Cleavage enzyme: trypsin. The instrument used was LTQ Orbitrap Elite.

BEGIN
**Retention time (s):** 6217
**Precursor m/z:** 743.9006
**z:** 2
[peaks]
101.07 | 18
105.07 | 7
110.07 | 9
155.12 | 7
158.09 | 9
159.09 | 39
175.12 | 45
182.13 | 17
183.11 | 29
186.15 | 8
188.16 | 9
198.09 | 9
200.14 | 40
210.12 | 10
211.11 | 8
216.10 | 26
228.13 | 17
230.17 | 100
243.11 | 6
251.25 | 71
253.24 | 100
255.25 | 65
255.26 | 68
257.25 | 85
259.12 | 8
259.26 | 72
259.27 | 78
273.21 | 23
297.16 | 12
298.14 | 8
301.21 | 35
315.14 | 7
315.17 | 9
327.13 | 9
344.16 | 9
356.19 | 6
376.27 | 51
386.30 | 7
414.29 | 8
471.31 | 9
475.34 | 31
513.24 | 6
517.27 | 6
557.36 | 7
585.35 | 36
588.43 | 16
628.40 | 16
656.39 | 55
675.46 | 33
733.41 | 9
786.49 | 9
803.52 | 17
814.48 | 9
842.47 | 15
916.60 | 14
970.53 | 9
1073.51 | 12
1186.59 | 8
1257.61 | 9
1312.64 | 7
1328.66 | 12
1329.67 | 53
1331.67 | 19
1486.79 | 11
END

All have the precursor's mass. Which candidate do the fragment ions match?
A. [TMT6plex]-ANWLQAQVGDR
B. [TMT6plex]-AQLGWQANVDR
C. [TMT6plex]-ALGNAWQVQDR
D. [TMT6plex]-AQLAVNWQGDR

Candidate C.

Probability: 99%
Assignments: {"101.07": "immonium Q", "158.09": "y1-NH3", "159.09": "immonium W", "175.12": "y1", "230.17": "tag ion", "243.11": "internal GNA", "273.21": "a1", "301.21": "b1", "356.19": "internal QVQ", "386.30": "a2", "414.29": "b2", "471.31": "b3", "517.27": "y4", "557.36": "a4", "585.35": "b4", "628.40": "a5", "656.39": "b5", "814.48": "a6", "842.47": "b6", "970.53": "b7", "1073.51": "y9", "1186.59": "y10", "1486.79": "prec"}